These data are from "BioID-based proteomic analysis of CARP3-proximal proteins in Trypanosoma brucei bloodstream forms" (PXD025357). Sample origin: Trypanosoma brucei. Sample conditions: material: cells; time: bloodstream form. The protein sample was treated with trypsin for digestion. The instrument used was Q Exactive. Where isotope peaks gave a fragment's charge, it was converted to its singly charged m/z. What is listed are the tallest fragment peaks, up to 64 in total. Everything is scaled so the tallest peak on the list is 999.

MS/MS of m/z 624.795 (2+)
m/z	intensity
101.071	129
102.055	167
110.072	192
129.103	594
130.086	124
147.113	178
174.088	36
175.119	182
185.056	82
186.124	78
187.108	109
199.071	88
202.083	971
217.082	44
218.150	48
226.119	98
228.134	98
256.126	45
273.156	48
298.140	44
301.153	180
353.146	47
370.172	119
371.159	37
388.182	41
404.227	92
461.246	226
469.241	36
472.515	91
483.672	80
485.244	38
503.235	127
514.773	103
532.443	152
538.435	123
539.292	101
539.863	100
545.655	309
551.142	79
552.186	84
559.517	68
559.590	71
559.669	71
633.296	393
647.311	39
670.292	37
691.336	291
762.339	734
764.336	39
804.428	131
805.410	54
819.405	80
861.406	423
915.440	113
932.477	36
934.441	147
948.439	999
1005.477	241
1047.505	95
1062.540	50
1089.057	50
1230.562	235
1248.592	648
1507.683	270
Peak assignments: 175.12 -> y1 +R, 461.25 -> y4 +ANT, 633.30 -> y6 +GD, 762.34 -> y7 +E, 861.41 -> y8 +V, 948.44 -> y9 +S, 1047.51 -> y10 +V, 202.08 -> b2 +SN, 301.15 -> b3 +V, 388.18 -> b4 +S, 185.06 -> b2-NH3, 370.17 -> b4-H2O, 371.16 -> b4-NH3, 469.24 -> b5-H2O, 174.09 -> a2, 273.16 -> a3, 187.11 -> internal VS, 102.06 -> Imm-E
Proposed peptide: SNVSVEGDANTR
Reliability: 99%
Elemental formula: C48H81N17O22 | Calculated mass: 1247.5742 Da | Order not shown by the fragments: S1-N2, G7-D8, A9-T11